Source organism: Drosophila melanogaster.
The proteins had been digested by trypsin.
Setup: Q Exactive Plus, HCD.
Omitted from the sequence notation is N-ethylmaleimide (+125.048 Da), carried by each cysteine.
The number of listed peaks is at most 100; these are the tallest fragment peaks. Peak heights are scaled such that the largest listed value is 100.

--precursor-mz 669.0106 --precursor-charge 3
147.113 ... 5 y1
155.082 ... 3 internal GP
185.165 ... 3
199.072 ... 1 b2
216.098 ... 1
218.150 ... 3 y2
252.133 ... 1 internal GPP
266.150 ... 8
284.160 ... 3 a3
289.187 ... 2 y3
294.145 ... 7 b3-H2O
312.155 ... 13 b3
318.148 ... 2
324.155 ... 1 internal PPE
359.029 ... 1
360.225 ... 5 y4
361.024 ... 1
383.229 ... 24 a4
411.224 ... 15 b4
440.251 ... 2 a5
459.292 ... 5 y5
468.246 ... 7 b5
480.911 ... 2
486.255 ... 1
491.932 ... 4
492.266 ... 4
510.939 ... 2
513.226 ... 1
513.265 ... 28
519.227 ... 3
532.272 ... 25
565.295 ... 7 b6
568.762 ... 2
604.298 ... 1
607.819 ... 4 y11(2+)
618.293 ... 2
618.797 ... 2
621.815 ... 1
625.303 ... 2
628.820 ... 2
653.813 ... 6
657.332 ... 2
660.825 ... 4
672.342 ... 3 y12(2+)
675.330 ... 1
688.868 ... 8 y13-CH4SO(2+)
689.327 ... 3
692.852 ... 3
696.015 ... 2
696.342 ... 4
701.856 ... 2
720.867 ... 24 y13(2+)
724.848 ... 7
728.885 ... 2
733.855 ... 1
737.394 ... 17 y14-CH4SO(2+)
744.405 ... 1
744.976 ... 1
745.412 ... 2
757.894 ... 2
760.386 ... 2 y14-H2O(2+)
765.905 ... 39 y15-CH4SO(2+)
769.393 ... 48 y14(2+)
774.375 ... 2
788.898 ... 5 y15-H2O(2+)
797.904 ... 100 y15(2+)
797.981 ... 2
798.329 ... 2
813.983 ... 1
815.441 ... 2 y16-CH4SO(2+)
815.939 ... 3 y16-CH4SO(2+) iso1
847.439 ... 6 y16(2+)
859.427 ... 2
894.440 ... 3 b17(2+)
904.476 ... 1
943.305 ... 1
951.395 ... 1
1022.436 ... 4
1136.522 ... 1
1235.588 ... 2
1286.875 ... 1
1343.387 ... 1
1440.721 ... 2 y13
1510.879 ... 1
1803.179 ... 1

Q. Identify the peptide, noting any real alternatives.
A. {"[Gln->pyro-Glu]-QSLVGPPESM[Oxidation]REHVVAAAK": "99%"}

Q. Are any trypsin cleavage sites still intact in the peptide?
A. It contains 1, located after R11.

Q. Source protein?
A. Eukaryotic translation initiation factor 3 subunit C (eIF3c, A1ZAX1), residues 690 to 708.

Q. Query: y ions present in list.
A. y1, y2, y3, y4, y5, y11, y12, y13, y14, y15 and y16.

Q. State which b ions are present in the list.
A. b2, b3, b4, b5, b6 and b17.